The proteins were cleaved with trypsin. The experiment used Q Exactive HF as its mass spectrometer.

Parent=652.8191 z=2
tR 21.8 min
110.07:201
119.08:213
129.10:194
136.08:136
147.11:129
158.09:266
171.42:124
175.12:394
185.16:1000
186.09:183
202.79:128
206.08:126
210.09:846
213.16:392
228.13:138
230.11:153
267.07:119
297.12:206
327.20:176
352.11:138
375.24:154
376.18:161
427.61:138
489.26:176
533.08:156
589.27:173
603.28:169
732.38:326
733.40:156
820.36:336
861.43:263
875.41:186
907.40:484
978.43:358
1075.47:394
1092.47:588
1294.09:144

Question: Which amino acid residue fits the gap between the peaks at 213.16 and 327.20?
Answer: For a gap of 114.04, the match is asparagine (N), with residue mass 114.04.

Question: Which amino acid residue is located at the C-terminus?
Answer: Lysine, K.

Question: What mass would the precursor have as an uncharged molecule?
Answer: 1303.624 Da, found by subtracting 1.00728 from the m/z and multiplying the difference by 2.

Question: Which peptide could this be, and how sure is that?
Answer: VLNASSEDLNDK (firm, 99%)

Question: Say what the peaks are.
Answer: y1-H2O 129.10; y1 147.11; internal-NA-CO 158.09; a2 185.16; internal-NA 186.09; b2 213.16; internal-LN 228.13; b3 327.20; y3 376.18; y4 489.26; y11++ 603.28; y7 820.36; y8 907.40; y9 978.43; y10 1092.47

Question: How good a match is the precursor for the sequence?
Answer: Referenced to the computed m/z of 652.8201, the error is -1.5 ppm.

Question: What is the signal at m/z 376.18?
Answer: That peak, m/z 376.18, is y3: the last 3 residues (NDK), charge 1+.

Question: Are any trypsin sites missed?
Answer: Count: 0.